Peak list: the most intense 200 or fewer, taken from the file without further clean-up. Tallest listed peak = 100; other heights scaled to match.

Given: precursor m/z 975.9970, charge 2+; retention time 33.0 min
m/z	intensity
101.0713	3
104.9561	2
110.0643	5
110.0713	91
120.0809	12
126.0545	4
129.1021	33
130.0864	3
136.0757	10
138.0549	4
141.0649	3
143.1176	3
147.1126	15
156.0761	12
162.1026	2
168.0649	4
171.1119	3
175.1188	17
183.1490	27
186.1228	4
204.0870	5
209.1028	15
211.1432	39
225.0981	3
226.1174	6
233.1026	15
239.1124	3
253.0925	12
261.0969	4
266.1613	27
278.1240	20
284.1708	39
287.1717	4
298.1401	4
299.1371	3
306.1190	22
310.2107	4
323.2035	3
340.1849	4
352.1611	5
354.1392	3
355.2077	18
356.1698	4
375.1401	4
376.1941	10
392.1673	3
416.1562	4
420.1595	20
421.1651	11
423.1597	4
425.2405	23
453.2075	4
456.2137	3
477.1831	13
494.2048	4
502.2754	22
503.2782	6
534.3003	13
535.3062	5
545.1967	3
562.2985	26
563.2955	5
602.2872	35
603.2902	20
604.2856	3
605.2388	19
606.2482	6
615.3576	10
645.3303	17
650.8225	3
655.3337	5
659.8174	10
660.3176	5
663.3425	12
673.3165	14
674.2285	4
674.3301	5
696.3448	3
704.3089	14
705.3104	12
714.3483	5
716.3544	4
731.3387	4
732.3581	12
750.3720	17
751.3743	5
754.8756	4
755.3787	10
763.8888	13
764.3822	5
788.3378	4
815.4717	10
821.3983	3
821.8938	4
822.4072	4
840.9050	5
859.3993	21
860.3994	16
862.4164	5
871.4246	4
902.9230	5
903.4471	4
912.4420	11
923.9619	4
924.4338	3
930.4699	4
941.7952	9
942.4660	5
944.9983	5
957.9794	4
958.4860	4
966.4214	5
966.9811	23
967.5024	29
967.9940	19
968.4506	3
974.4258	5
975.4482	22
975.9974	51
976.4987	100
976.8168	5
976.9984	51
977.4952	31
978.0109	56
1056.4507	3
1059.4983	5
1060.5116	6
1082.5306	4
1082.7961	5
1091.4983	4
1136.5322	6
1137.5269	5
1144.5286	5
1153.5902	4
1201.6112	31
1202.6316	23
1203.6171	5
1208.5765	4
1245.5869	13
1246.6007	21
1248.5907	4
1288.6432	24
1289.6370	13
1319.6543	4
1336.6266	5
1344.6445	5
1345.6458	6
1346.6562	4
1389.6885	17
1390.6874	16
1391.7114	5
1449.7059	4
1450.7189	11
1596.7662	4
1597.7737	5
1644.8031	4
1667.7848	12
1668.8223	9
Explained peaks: 110.0713 H immonium, 120.0809 F immonium, 129.1021 y1-H2O, 130.0864 y1-NH3, 147.1126 y1, 183.1490 a2, 209.1028 internal-AH, 211.1432 b2, 225.0981 internal-DH-CO, 239.1124 internal-HT, 253.0925 internal-DH, 266.1613 y2-H2O, 284.1708 y2, 310.2107 b3, 352.1611 internal-VDH, 354.1392 internal-DHT, 355.2077 y3, 356.1698 internal-FAH, 425.2405 b4, 453.2075 internal-VDHT, 502.2754 y4, 503.2782 y4 M+1, 534.3003 a5, 535.3062 a5 M+1, 562.2985 b5, 615.3576 y5, 645.3303 b6-H2O, 659.8174 b13-H2O 2+, 660.3176 b13-H2O 2+ M+1, 663.3425 b6, 716.3544 b14-H2O 2+, 732.3581 b7-H2O, 750.3720 b7, 751.3743 b7 M+1, 754.8756 y14-H2O 2+, 755.3787 y14-NH3 2+, 763.8888 y14 2+, 815.4717 y7, 821.3983 y15 2+, 821.8938 y15 2+ M+1, 862.4164 y16-NH3 2+, 966.9811 parent-H2O 2+, 975.9974 parent 2+, 976.4987 parent 2+ M+1, 976.9984 parent 2+ M+2, 977.4952 parent 2+ M+3, 1136.5322 b11, 1137.5269 b11 M+1, 1201.6112 y11, 1288.6432 y12, 1289.6370 y12 M+1, 1336.6266 b13, 1389.6885 y13, 1390.6874 y13 M+1, 1449.7059 b14, 1596.7662 b15, 1597.7737 b15 M+1
Match: PLVDHTSPSSDSLLFAHK (0.99)
Formula: C87H135N23O28
Mass error: -2.7 ppm
Backbone bonds with an ion: 12 of 17
From protein: DNA-dependent protein kinase catalytic subunit (PRKDC, P78527)
Taxon: Homo sapiens
Observed mass: 1949.979 Da

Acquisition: The sample is from Homo sapiens. Experimental condition: run type: fraction series; strain: HCCLM3; material: cells; health: hepatocellular carcinoma; method: Q Exactive, data-dependent LC-MS/MS. Fragmentation technique: HCD.